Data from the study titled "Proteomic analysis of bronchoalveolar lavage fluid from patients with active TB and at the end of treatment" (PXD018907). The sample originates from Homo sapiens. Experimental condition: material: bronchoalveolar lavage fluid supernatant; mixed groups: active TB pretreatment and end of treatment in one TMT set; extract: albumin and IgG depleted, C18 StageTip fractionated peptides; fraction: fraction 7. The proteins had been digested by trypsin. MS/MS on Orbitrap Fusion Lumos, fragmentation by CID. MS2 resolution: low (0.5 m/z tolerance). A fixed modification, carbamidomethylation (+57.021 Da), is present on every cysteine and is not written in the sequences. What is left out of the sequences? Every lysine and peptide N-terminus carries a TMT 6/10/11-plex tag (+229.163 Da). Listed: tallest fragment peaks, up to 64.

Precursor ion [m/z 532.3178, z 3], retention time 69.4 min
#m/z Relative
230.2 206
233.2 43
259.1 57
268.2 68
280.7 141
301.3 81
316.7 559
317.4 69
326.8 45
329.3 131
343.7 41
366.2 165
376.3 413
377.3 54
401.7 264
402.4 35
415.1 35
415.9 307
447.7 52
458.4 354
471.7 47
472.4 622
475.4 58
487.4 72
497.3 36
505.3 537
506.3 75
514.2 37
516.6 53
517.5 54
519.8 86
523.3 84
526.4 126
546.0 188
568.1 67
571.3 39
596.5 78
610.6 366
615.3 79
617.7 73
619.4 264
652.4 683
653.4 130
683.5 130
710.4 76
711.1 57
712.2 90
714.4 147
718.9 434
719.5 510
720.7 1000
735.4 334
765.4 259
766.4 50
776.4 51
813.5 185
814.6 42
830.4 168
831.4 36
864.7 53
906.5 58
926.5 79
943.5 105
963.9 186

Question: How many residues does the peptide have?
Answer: Residues: 9.

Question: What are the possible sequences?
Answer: MRDVVLFEK
Conf.: firm, 99%
Runners-up: nothing close

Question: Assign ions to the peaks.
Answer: 652.4 y3; 472.4 b6^2; 316.7 b3^2; 505.3 y2; 376.3 y1; 610.6 b8^2; 415.9 b5^2; 765.4 y4; 546.0 b7^2; 813.5 b5-NH3; 830.4 b5; 366.2 b4^2; 714.4 b4-NH3; 653.4 y3+i; 526.4 p-H2O^3; 943.5 b6; 615.3 b3-NH3; 926.5 b6-NH3; 506.3 y2+i; 487.4 y2-H2O; 259.1 b2^2; 377.3 y1+i; 864.7 y5; 766.4 y4+i; 326.8 y3^2; 814.6 b5-NH3+i; 831.4 b5+i

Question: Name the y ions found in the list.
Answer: y1, y2, y3, y4 and y5.

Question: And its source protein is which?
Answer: Plasminogen (PLG, P00747), residues 88 to 96; number of other genes with the same peptide: 1.

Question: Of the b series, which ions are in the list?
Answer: b2, b3, b4, b5, b6, b7 and b8.

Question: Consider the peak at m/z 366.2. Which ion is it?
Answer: Peak m/z 366.2 -> b4^2: the first 4 residues (MRDV), charge 2+.